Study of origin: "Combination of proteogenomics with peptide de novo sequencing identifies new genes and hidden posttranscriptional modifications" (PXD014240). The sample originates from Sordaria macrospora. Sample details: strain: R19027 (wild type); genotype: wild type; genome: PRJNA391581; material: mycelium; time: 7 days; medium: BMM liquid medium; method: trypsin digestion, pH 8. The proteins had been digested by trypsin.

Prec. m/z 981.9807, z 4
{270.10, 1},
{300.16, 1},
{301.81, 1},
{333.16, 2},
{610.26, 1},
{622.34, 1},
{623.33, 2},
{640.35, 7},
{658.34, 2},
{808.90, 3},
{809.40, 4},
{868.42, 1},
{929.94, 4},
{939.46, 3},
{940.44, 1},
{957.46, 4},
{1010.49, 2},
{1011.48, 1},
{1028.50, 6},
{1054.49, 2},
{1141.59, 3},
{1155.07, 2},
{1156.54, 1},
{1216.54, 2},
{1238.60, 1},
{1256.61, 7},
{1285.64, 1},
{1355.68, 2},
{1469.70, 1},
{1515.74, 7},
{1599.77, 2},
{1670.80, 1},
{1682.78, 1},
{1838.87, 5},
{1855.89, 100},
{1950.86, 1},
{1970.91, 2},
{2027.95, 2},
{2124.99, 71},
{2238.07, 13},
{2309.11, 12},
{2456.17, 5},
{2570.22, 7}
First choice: EATKEVNNAALDVNFALPGDPGWPLNQMYEPPRDR 0.90
Mods: none | Molecular formula: C173H262N48O55S | Theoretical neutral mass: 3923.8901 Da | Precursor mass error: +0.9 ppm | Intensity explained: 94% | Backbone bonds with an ion: 15 of 34 | Organism: Sordaria macrospora | Observed mass: 3923.894 Da
Peak annotations:
{270.10, 1} <?>,
{300.16, 1} <?>,
{301.81, 1} <?>,
{333.16, 2} <int. NFA>,
{610.26, 1} <int. PGDPGW>,
{622.34, 1} <y5-H2O+>,
{623.33, 2} <?>,
{640.35, 7} <y5+>,
{658.34, 2} <b6+>,
{808.90, 3} <b15++>,
{809.40, 4} <b15++ isotope>,
{868.42, 1} <b8-H2O+>,
{929.94, 4} <?>,
{939.46, 3} <b9-H2O+>,
{940.44, 1} <b9-NH3+>,
{957.46, 4} <b9+>,
{1010.49, 2} <b10-H2O+>,
{1011.48, 1} <b10-NH3+>,
{1028.50, 6} <b10+>,
{1054.49, 2} <y18-NH3++>,
{1141.59, 3} <b11+>,
{1155.07, 2} <?>,
{1156.54, 1} <?>,
{1216.54, 2} <?>,
{1238.60, 1} <b12-H2O+>,
{1256.61, 7} <b12+>,
{1285.64, 1} <?>,
{1355.68, 2} <b13+>,
{1469.70, 1} <?>,
{1515.74, 7} <y12+>,
{1599.77, 2} <b15-NH3+>,
{1670.80, 1} <b16-NH3+>,
{1682.78, 1} <b31-H2O++>,
{1838.87, 5} <y15-NH3+>,
{1855.89, 100} <y15+>,
{1950.86, 1} <?>,
{1970.91, 2} <y16+>,
{2027.95, 2} <y17+>,
{2124.99, 71} <y18+>,
{2238.07, 13} <y19+>,
{2309.11, 12} <y20+>,
{2456.17, 5} <y21+>,
{2570.22, 7} <y22+>